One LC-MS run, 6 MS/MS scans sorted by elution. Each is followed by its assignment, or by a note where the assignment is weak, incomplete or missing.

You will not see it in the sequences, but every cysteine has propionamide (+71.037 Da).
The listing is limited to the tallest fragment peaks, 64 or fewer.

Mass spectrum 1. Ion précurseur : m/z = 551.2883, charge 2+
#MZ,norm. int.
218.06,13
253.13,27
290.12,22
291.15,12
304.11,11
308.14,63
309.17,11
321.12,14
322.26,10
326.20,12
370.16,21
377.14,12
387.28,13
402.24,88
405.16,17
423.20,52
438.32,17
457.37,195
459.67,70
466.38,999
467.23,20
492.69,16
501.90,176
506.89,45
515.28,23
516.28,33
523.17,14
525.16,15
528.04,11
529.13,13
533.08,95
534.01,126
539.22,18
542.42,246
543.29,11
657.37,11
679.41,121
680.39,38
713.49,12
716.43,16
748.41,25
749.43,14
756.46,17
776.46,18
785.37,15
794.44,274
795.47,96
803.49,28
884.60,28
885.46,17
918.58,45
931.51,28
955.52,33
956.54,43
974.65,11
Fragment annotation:
679.41	y6
794.44	y7
931.51	y8
466.38	y8²⁺
501.90	y9²⁺
308.14	b3
423.20	b4
884.60	b8
955.52	b9
290.12	b3-H2O
542.42	prec-H2O²⁺
680.39	y6 M+1
795.47	y7 M+1
885.46	b8 M+1
Rank 1: VAHN[+0.9840]GYLQAK
Confidence: 0.99
Lower-ranked matches: none
Mods: deamidation on N4
Error: +0.5 ppm
Intensity explained: 64%
Backbone bonds with an ion: 6 of 9

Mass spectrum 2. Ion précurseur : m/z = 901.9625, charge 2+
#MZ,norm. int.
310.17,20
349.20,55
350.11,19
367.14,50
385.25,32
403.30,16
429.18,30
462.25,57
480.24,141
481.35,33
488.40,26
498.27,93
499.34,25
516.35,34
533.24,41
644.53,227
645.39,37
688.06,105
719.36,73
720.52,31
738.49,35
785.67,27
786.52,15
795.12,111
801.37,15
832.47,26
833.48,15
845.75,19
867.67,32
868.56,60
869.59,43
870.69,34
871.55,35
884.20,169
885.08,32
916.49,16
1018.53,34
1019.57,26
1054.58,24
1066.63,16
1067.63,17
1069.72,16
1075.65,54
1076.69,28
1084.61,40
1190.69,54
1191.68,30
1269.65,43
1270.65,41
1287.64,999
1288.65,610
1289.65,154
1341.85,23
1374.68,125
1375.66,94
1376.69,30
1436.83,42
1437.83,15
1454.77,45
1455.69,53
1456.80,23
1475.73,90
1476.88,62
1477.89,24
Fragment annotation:
349.20	y3
462.25	y4
533.24	y5
719.36	y6
832.47	y7
1018.53	y9
1075.65	y10
1190.69	y11
1287.64	y12
644.53	y12²⁺
1374.68	y13
688.06	y13²⁺
1475.73	y14
738.49	y14²⁺
795.12	y15²⁺
429.18	b4
516.35	b5
1084.61	b11
1454.77	b14
1269.65	y12-H2O
498.27	b5-H2O
1066.63	b11-H2O
1436.83	b14-H2O
488.40	a5
720.52	y6 M+1
833.48	y7 M+1
1019.57	y9 M+1
1076.69	y10 M+1
1191.68	y11 M+1
1288.65	y12 M+1
1375.66	y13 M+1
1476.88	y14 M+1
Rank 1: ITITSPN[+0.9840]GGEIWAISDK
Confidence: 0.98
Lower-ranked matches: none
Mods: deamidation on N7
Error: +0.4 ppm
Intensity explained: 72%
Backbone bonds with an ion: 12 of 16

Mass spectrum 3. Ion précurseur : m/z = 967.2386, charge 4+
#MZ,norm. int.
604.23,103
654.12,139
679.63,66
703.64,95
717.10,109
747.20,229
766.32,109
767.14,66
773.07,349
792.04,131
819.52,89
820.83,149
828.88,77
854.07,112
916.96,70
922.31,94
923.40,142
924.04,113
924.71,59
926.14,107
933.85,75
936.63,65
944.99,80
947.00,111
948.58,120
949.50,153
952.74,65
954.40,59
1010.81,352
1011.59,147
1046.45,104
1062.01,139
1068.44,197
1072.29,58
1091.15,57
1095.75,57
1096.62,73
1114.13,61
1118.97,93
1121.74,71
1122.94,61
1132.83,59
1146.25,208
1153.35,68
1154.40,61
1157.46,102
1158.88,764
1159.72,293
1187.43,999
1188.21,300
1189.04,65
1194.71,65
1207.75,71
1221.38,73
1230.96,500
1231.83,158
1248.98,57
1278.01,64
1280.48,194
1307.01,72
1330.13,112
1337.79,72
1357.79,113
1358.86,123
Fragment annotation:
1194.71	y10
926.14	y16²⁺
1010.81	y18²⁺
1046.45	y19²⁺
1158.88	y21²⁺
773.07	y21³⁺
1187.43	y22²⁺
1230.96	y23²⁺
1280.48	y24²⁺
1330.13	y25²⁺
1207.75	b11
604.23	b11²⁺
654.12	b12²⁺
703.64	b13²⁺
747.20	b14²⁺
923.40	b18²⁺
Rank 1: LRPSSAGYEFVVVSGPQAGLDN[+0.9840]DIVVTDADLDNFKR
Confidence: 0.70
Lower-ranked matches: LRPSSAGYEFVVVSGPQAGLDNDIVVTDADLDN[+0.9840]FKR, 0.10; LRPSSAGYEFVVVSGPQAGLDNDIVVTDADLDNFKR picked at isotope +1, 0.05

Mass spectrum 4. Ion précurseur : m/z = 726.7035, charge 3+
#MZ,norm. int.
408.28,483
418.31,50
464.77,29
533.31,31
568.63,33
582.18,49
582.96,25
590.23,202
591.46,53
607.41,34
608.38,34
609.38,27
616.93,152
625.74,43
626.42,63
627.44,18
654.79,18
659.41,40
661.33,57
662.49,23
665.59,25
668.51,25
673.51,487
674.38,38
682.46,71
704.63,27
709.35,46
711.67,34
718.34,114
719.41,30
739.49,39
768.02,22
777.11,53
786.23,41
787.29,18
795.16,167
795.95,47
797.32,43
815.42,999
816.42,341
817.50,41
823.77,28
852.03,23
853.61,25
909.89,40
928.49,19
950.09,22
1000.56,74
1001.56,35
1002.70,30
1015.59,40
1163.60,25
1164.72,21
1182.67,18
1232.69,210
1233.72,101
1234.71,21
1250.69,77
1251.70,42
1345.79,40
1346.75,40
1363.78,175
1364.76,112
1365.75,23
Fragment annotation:
418.31	y3
533.31	y4
590.23	y5
661.33	y6
718.34	y7
815.42	y8
408.28	y8²⁺
928.49	y9
464.77	y9²⁺
1015.59	y10
777.11	y14²⁺
626.42	b6
739.49	b7
853.61	b8
1000.56	b9
1163.60	b10
1250.69	b11
1363.78	b12
682.46	b12²⁺
795.16	b15²⁺
608.38	b6-H2O
1232.69	b11-H2O
616.93	b11-H2O²⁺
1345.79	b12-H2O
673.51	b12-H2O²⁺
627.44	b6 M+1
662.49	y6 M+1
719.41	y7 M+1
816.42	y8 M+1
1001.56	b9 M+1
1164.72	b10 M+1
1233.72	b11-H2O M+1
1251.70	b11 M+1
1364.76	b12 M+1
Rank 1: ALLDNVINFYSLPGAGN[+0.9840]GWR
Confidence: 0.98
Lower-ranked matches: none
Mods: deamidation on N17
Error: -0.9 ppm
Intensity explained: 82%
Backbone bonds with an ion: 12 of 19

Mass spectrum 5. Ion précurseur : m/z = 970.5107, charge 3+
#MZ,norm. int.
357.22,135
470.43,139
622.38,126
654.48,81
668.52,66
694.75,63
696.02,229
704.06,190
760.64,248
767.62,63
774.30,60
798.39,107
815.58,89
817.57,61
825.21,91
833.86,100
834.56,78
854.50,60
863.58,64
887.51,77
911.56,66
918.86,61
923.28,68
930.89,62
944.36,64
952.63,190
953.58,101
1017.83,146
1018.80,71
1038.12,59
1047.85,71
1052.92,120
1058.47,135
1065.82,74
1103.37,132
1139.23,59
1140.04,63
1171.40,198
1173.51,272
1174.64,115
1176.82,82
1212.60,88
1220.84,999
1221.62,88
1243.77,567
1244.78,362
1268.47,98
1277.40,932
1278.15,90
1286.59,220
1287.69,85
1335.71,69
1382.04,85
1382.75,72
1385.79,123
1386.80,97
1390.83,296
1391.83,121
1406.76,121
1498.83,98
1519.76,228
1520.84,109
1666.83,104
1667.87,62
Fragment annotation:
357.22	y3
470.43	y4
668.52	y6
815.58	y7
1243.77	y11
622.38	y11²⁺
1390.83	y12
696.02	y12²⁺
1052.92	y19²⁺
1103.37	y20²⁺
1176.82	y21²⁺
863.58	b8
1335.71	b12
1406.76	b13
704.06	b13²⁺
1519.76	b14
760.64	b14²⁺
1666.83	b15
833.86	b15²⁺
1171.40	b21²⁺
1220.84	b22²⁺
1277.40	b23²⁺
1058.47	b10-NH3
825.21	b15-H2O²⁺
1268.47	b23-H2O²⁺
1244.78	y11 M+1
1391.83	y12 M+1
1520.84	b14 M+1
1667.87	b15 M+1
Rank 1: DNLQSFTGDPLFAIFPSDEFVVIPLK
Confidence: 0.90
Lower-ranked matches: none
Mods: none
Error: +7.0 ppm
Intensity explained: 66%
Backbone bonds with an ion: 13 of 25

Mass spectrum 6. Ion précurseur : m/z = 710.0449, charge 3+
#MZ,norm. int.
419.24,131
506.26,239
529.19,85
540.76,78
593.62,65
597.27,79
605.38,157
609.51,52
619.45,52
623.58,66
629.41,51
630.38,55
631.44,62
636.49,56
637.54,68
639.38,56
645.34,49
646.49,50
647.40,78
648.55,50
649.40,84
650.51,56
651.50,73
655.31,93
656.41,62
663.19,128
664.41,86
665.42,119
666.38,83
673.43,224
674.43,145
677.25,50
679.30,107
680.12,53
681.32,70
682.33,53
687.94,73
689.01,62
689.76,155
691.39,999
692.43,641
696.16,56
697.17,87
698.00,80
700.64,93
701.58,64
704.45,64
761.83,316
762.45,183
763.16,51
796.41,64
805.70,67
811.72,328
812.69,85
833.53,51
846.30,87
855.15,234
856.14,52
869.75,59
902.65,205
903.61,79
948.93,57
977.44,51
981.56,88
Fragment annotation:
419.24	y3
506.26	y4
605.38	y5
704.45	y6
630.38	y11²⁺
529.19	b5
981.56	b9
540.76	b10²⁺
761.83	b14²⁺
811.72	b15²⁺
855.15	b16²⁺
902.65	b17-H2O²⁺
Rank 1: TPQAMPELIVDEVVVSLMR picked at isotope +1
Confidence: 0.90
Lower-ranked matches: none
Mods: none
Intensity explained: 26%
Backbone bonds with an ion: 8 of 18

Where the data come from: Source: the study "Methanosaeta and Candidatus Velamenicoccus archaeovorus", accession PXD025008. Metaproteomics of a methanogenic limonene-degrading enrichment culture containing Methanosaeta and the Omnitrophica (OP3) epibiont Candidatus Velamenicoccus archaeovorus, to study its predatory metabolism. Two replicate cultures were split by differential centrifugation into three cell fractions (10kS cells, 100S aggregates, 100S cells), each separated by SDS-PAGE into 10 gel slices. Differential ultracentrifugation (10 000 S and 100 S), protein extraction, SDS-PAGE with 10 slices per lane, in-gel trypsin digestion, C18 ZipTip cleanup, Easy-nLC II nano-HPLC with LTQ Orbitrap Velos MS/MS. The digestion used trypsin. Mass spectrometer: LTQ Orbitrap Velos. Fragmentation method: CID. Fragment masses are of low resolution, good to about 0.5 m/z.